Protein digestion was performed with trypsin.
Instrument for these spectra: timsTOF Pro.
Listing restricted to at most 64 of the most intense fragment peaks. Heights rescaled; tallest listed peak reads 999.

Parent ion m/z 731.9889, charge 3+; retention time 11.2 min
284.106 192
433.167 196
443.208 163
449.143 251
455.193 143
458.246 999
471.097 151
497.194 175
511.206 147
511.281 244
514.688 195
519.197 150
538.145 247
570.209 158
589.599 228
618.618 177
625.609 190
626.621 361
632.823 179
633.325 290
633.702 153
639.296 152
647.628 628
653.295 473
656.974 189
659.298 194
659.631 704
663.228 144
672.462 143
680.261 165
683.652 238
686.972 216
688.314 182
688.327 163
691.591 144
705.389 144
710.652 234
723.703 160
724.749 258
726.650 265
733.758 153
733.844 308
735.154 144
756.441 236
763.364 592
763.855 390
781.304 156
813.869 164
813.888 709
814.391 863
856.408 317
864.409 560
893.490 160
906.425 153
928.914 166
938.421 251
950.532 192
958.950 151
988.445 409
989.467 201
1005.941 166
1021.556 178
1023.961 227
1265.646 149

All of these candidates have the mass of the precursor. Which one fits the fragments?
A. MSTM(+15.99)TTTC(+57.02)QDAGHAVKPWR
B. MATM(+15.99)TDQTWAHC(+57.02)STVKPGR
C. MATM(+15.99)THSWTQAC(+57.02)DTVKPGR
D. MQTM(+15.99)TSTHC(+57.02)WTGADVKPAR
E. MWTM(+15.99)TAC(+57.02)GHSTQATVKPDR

A; MSTM(+15.99)TTTC(+57.02)QDAGHAVKPWR. The b and y ion matches total 10 for A, 0 for B, 0 for C, 1 for D and 0 for E.

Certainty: 90%
Other contenders: M(+15.99)STMTTTC(+57.02)QDAGHAVKPWR 5%
Fragment matches, taking the likeliest candidate:
458.246 y3
756.441 y6
893.490 y7
950.532 y8
1021.556 y9
511.281 y9++
632.823 y11++
763.364 y13++
813.888 y14++
864.409 y15++
988.445 y17++
659.298 y17+++
688.314 y18+++
928.914 y16-H2O++
449.143 b4-H2O
814.391 y14++ isotope